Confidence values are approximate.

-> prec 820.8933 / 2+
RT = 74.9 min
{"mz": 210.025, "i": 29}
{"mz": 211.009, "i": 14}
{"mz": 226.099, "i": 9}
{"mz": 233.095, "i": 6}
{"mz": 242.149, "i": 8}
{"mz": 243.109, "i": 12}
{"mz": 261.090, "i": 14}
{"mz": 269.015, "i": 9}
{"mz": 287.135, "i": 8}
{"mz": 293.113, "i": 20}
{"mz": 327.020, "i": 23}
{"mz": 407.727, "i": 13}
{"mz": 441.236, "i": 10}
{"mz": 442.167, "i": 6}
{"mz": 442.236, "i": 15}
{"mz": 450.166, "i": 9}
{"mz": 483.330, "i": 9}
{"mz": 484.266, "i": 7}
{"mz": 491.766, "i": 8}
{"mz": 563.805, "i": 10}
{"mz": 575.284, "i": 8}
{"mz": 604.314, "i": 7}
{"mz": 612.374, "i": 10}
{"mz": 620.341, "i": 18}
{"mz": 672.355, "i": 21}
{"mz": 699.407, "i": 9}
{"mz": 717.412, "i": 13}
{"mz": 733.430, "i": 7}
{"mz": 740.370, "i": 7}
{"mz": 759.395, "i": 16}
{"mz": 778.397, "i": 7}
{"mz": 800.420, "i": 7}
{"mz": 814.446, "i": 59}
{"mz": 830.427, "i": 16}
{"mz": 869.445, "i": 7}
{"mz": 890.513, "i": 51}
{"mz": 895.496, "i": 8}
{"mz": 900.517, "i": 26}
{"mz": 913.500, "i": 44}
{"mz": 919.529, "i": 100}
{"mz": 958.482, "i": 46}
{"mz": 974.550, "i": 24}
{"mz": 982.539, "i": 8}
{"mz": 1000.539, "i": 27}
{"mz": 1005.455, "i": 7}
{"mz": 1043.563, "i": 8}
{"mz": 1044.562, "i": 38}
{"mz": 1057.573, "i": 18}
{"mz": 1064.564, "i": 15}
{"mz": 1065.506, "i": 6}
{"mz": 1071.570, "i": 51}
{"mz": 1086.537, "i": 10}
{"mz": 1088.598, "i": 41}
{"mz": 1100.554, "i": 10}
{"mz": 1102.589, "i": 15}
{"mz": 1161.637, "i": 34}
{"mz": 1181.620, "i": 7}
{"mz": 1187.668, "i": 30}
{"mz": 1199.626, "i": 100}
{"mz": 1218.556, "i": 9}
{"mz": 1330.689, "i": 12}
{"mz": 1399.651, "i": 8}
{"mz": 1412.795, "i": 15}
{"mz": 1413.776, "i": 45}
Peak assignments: 442.167 -> y3 +MEY, 1399.651 -> y12, 242.149 -> b2 +IQ, 483.330 -> b4 +KL, 612.374 -> b5 +E, 699.407 -> b6 +S, 814.446 -> b7 +D, 407.727 -> b7++, 913.500 -> b8 +V, 1000.539 -> b9 +S, 1071.570 -> b10 +A, 1199.626 -> b11 +Q, 1330.689 -> b12 +M, 293.113 -> y2-H2O, 895.496 -> b8-H2O, 982.539 -> b9-H2O, 491.766 -> b9-H2O++, 1181.620 -> b11-H2O, 287.135 -> SAQ internal
Peptide call: IQKLESDVSAQMEY (99%)
PTMs: none
Chemical formula: C70H113N17O26S
Intensity explained: 33%
Backbone bonds with an ion: 10 of 13
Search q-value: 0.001
From protein: Fibrinogen beta chain (FGB, P02675)
Location: 209-222
Neutral mass: 1639.772 Da
Stretches of unproven order: I1-Q2, K3-L4, E13-Y14

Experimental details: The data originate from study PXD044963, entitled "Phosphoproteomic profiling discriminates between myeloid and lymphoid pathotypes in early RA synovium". The sample was taken from Homo sapiens. Recorded for this sample: material: synovial tissue biopsy; clinical group: rheumatoid arthritis, lymphoid pathotype; treatment: none (treatment-naive); extract: total proteome. The protease used was trypsin. The mass spectrometer used for acquisition was Q Exactive.